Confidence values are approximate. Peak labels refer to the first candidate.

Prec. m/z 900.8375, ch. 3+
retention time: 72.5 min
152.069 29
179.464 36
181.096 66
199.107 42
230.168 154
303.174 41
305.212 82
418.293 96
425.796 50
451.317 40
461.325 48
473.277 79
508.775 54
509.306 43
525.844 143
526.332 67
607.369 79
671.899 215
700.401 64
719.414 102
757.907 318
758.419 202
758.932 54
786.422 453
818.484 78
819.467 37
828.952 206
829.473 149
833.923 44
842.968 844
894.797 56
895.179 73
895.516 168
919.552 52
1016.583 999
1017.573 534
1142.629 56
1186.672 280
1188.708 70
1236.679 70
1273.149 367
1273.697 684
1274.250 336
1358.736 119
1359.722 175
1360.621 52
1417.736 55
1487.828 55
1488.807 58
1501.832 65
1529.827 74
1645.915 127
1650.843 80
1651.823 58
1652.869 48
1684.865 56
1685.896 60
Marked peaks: y10 (1016.583), b10++ (842.968), b9++ (786.422), b8++ (757.907), y12 (1186.672), b6++ (671.899), precursor-NH3+++ M+1 (895.516), b4++ (525.844), y14 (1358.736), y7 (719.414), b1 (418.293), whole tag (305.212), y16 (1650.843), b5++ (607.369), y5 (473.277), y8 (818.484), precursor-NH3+++ (895.179), internal PT-H2O (181.096), b7++ (700.401), y9 (919.552), b2++ (425.796), b3++ (461.325), internal PT (199.107), y3 (303.174)
Best hit: (+304.21)-IK(+304.21)AEYEGDGIPTVFVAVAGR, high, 99%
Calculated monoisotopic mass: 2699.5143 Da | Mass error: -8.8 ppm | Bonds covered: 15 of 19 | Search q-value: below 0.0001 | Neutral mass: 2699.491 Da | Residues whose order the peaks leave open: F14-V15, A16-V17, A18-R20

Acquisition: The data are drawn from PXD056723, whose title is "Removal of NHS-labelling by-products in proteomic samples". Organisms in this study: Homo sapiens and Bos taurus. Sample details: strain: Expi293; material: cell line tryptic peptides; treatment: Tris quench. The proteins underwent trypsin digestion. Spectra from Orbitrap Ascend, fragmentation method HCD.